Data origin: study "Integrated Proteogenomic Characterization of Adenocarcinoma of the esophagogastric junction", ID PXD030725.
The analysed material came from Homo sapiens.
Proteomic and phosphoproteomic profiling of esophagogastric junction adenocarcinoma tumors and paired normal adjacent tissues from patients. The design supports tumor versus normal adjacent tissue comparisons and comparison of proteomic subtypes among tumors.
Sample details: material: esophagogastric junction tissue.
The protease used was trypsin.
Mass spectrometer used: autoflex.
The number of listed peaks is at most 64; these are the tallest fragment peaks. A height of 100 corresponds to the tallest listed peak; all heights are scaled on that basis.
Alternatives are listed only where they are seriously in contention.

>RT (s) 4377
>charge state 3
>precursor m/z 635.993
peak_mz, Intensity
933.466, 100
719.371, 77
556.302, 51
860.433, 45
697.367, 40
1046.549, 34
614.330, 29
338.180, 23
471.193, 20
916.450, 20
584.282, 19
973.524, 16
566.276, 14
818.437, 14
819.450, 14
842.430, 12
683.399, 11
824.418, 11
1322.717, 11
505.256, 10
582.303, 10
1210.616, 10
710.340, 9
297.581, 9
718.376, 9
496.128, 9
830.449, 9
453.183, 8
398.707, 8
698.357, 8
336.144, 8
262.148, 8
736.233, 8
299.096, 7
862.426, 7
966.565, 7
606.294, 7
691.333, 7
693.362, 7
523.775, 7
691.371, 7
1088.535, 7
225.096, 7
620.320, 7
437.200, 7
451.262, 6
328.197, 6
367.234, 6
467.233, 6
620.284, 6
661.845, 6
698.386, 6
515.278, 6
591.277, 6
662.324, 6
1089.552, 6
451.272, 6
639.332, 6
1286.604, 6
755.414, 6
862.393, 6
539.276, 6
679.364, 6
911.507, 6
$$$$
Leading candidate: KAQLDYVDLYLIHSPM, 99%
Formula: C88H136N20O25S
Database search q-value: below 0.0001
Source protein: Aldo-keto reductase family 1 member C3 (AKR1C3, P42330)
Position in protein: 105-120
Species: Homo sapiens
Precursor neutral mass: 1904.957 Da
Termini: one end was not made by the enzyme
Residues the ladder does not order: K1-Q3, L4-D5, H13-S14, P15-M16
Marked peaks: 225.096 = int HS | 328.197 = b(3) | 338.180 = int IHS | 451.262 = int LIHS | 453.183 = y(4)-H2O | 467.233 = b(8)(2+) | 471.193 = y(4) | 523.775 = b(9)(2+) | 539.276 = b(5)-NH3 | 556.302 = b(5) | 566.276 = y(5)-H2O | 584.282 = y(5) | 661.845 = b(11)(2+) | 679.364 = y(6)-H2O | 691.371 = a(6) | 697.367 = y(6) | 719.371 = b(6) | 818.437 = b(7) | 830.449 = b(14)(2+) | 842.430 = y(7)-H2O | 860.433 = y(7) | 916.450 = b(8)-NH3 | 933.466 = b(8) | 973.524 = y(8) | 1046.549 = b(9) | 1088.535 = y(9) | 1322.717 = b(11)